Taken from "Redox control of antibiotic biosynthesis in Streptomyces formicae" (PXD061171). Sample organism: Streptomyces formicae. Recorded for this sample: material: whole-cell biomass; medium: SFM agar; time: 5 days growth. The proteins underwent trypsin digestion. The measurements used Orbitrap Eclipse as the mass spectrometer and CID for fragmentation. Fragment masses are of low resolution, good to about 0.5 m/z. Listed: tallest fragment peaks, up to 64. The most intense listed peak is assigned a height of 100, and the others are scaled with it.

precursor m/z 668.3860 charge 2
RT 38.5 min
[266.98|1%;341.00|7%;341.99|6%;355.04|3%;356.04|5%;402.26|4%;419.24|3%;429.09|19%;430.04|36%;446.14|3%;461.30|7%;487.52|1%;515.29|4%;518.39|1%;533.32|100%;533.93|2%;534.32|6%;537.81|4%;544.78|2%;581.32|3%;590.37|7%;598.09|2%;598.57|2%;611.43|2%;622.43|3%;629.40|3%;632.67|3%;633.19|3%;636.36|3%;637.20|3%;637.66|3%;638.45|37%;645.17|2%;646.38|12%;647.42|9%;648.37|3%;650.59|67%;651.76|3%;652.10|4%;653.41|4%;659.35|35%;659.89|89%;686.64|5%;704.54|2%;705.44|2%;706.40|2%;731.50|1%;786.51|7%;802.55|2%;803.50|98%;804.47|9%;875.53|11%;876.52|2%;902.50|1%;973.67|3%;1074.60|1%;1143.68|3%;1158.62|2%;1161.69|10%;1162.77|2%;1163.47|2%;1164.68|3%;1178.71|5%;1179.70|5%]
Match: [TMTpro]-RGVADVATSR
Est. probability: 99%
Modifications: a TMTpro tag on the N-terminus
Elemental formula: C49[13C]7H99N17[15N]2O18
Monoisotopic mass: 1334.7591 Da
Error: -1.2 ppm
Matched intensity: 43%
Bonds covered: 6 of 9
Neutral mass: 1334.757 Da
Order not shown by the fragments: V3-D5, V6-A7
Peak annotations: y5 (533.32) | b5 (803.50) | precursor-H2O²⁺ (659.35) | y9 (875.53) | b9 (1161.69) | b5 iso1 (804.47) | b1 (461.30) | b5-NH3 (786.51) | y5-H2O (515.29) | b9-H2O (1143.68) | b7 (973.67) | b9 iso1 (1162.77) | y9 iso1 (876.52) | b2 (518.39) | b8 (1074.60)